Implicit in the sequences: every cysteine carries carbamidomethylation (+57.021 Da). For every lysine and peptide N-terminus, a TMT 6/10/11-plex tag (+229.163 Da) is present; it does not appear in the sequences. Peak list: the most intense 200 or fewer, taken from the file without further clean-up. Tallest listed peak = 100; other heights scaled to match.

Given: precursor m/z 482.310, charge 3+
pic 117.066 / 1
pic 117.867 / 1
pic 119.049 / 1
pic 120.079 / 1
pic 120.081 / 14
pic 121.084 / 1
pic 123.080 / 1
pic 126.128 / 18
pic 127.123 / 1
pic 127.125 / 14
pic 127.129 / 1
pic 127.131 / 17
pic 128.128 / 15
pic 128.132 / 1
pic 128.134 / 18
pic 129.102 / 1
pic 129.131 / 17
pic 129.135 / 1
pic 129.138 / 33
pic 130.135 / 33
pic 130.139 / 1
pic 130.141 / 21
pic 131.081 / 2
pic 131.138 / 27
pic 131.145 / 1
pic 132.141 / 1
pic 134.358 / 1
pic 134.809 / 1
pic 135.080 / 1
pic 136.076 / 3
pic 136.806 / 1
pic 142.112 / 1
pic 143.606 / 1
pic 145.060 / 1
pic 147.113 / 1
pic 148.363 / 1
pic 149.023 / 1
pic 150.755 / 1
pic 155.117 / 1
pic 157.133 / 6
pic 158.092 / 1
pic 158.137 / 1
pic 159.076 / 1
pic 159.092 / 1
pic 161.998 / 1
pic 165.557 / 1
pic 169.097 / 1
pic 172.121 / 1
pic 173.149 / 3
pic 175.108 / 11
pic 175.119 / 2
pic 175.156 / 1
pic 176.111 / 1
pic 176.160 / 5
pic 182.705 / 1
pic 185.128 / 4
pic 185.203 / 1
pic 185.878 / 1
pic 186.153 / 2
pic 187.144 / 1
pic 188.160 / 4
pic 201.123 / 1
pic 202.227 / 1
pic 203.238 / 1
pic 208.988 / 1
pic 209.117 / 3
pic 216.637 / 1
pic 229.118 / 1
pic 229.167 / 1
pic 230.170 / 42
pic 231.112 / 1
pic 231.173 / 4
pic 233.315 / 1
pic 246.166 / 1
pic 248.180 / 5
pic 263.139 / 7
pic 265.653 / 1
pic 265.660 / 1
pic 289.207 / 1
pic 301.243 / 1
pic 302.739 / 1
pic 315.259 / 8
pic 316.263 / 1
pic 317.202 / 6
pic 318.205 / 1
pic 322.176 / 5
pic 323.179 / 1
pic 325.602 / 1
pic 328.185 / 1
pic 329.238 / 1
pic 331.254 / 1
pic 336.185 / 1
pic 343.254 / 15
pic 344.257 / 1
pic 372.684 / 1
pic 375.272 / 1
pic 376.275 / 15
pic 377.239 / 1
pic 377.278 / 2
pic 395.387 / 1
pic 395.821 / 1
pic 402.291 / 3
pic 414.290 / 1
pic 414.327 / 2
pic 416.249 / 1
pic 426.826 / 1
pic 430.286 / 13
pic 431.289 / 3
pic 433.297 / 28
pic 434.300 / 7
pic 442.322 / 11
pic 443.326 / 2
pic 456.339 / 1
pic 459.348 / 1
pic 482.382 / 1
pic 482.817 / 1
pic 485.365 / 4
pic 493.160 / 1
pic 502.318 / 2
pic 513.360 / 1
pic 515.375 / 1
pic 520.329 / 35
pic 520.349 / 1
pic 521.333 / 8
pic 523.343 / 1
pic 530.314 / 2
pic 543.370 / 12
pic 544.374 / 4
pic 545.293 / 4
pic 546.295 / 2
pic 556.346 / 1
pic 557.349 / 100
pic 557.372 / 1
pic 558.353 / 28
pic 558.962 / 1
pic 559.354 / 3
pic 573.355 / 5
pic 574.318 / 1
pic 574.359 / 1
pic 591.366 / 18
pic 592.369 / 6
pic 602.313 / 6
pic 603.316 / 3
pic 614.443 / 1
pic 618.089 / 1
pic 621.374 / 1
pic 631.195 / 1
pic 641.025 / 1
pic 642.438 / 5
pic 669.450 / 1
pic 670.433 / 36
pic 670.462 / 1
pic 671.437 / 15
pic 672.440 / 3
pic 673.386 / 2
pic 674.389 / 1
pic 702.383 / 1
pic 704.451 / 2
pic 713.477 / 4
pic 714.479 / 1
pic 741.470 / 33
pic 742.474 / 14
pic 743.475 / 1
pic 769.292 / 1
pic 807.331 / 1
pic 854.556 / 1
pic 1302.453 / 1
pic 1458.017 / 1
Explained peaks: 376.275 is y1 +K; 433.297 is y2 +G; 520.329 is y3 +S; 591.366 is y4 +A; 704.451 is y5 +L; 343.254 is b1 +L; 442.322 is b2 +V; 557.349 is b3 +D; 670.433 is b4 +L; 741.470 is b5 +A; 854.556 is b6 +L; 502.318 is y3-H2O; 573.355 is y4-H2O; 315.259 is a1; 414.327 is a2; 642.438 is a4; 713.477 is a5; 117.066 is int SG-CO; 131.081 is int AS-CO; 145.060 is int SG; 157.133 is int LA-CO; 159.076 is int AS; 185.128 is int LA; 201.123 is int DL-CO; 229.118 is int DL; 328.185 is int VDL; 230.170 is tag ion; 126.128 is reporter ion; 127.123 is reporter ion; 127.125 is reporter ion; 127.129 is reporter ion; 127.131 is reporter ion; 128.128 is reporter ion; 128.132 is reporter ion; 128.134 is reporter ion; 129.131 is reporter ion; 129.135 is reporter ion; 129.138 is reporter ion; 130.135 is reporter ion; 130.139 is reporter ion; 130.141 is reporter ion; 131.138 is reporter ion; 131.145 is reporter ion; 132.141 is reporter ion iso1; 158.137 is int LA-CO iso1; 231.173 is tag ion iso1; 316.263 is a1 iso1; 344.257 is b1 iso1; 377.278 is y1 iso1; 434.300 is y2 iso1; 443.326 is b2 iso1; 521.333 is y3 iso1; 558.353 is b3 iso1; 559.354 is b3 iso2; 574.359 is y4-H2O iso1; 592.369 is y4 iso1; 671.437 is b4 iso1; 672.440 is b4 iso2; 714.479 is a5 iso1; 742.474 is b5 iso1; 743.475 is b5 iso2
Peptide candidates:
  LVDLALASGK: 0.99
Chemical formula: C60[13C]8H119N13[15N]2O18
Calculated monoisotopic mass: 1443.9067 Da
Explained intensity: 80%

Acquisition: Proteins were digested with trypsin. Which instrument and fragmentation? Q Exactive and HCD.